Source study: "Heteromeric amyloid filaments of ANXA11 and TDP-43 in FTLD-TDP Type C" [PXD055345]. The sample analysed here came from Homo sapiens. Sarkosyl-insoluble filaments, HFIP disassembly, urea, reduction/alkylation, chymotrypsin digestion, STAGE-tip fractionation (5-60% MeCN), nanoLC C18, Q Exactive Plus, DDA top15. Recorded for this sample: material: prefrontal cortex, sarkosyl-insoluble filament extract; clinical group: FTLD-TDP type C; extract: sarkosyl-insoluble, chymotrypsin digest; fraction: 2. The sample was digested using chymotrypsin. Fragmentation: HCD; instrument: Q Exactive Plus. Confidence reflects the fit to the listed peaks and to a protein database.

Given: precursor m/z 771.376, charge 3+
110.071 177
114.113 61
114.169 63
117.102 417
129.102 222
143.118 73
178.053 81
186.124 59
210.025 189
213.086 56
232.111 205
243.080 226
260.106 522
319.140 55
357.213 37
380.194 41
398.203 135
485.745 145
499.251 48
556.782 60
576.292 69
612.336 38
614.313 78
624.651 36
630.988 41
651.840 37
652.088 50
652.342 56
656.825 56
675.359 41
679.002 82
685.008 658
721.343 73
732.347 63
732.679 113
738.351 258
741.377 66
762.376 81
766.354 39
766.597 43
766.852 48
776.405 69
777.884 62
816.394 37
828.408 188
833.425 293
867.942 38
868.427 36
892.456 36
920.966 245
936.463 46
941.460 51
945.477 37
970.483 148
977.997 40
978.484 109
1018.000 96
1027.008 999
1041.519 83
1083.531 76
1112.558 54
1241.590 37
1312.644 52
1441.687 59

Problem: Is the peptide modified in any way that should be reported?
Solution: Yes, the peptide carries carbamidomethylation on C2.

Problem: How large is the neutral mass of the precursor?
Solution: 2311.106 Da = 3 × (m/z − 1.00728).

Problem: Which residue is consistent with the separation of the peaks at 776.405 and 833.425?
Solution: It works out to 57.020, which fits glycine (G) (residue mass 57.021).

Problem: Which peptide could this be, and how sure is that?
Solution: VC(+57.02)PDGKTIEAEAAHGTVTRHY
How sure: 0.99

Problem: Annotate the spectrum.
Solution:
y2	319.140
y4	576.292
y5	675.359
y6	776.405
y7	833.425
y8	970.483
y8++	485.745
y9	1041.519
y10	1112.558
y10++	556.782
y11	1241.590
y12	1312.644
y12++	656.825
y13	1441.687
y13++	721.343
y14++	777.884
y15++	828.408
y16++	892.456
y17++	920.966
y18++	978.484
y19++	1027.008
y19+++	685.008
y20+++	738.351
b2	260.106
y6-NH3++	380.194
y7-NH3	816.394
y19-H2O++	1018.000
a2	232.111
internal GK	186.124
internal PD	213.086
internal PDGK	398.203
internal PDGKT	499.251
internal PDGKTI	612.336
H immonium	110.071